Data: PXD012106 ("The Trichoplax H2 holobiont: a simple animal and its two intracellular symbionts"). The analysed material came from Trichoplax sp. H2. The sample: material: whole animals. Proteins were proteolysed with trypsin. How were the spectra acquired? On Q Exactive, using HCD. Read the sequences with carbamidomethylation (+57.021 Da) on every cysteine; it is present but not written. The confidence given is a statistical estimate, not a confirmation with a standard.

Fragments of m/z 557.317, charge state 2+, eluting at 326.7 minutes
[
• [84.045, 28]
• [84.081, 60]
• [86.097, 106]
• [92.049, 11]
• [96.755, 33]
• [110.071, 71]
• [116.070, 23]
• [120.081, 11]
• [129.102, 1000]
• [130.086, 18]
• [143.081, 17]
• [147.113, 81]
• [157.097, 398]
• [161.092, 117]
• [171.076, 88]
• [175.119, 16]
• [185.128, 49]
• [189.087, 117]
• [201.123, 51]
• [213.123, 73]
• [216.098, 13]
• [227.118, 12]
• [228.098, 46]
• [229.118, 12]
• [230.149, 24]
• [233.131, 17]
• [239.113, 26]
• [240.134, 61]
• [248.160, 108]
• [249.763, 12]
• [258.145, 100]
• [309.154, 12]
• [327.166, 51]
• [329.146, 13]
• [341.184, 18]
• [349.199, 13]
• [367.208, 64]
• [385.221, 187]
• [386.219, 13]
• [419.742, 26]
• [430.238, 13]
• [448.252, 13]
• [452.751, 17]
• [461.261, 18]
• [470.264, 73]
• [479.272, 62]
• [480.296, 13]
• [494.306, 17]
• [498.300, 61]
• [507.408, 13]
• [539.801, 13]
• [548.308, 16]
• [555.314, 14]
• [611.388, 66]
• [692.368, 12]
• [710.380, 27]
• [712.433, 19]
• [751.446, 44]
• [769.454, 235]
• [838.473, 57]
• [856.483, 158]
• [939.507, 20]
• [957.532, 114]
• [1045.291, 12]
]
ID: GVTSGTLIHTK
Confidence: confident
PTMs: none
Annotation: 129.102 a2, 157.097 b2, 769.454 y7, 385.221 y3, 856.483 y8, 161.092 internal TS-CO, 189.087 internal TS, 957.532 y9, 248.160 y2, 86.097 L/I immonium, 258.145 b3, 171.076 internal TS-H2O, 147.113 y1, 470.264 y9-H2O++, 110.071 H immonium, 611.388 y5, 367.208 y3-H2O, 479.272 y9++, 498.300 y4, 240.134 b3-H2O, 84.081 K-NH3 immonium, 838.473 y8-H2O, 327.166 b4-H2O, 201.123 internal VT, 751.446 y7-H2O, 239.113 internal HT, 419.742 y8-H2O++, 230.149 a3, 712.433 y6, 130.086 y1-NH3, 548.308 p-H2O++, 480.296 y4-H2O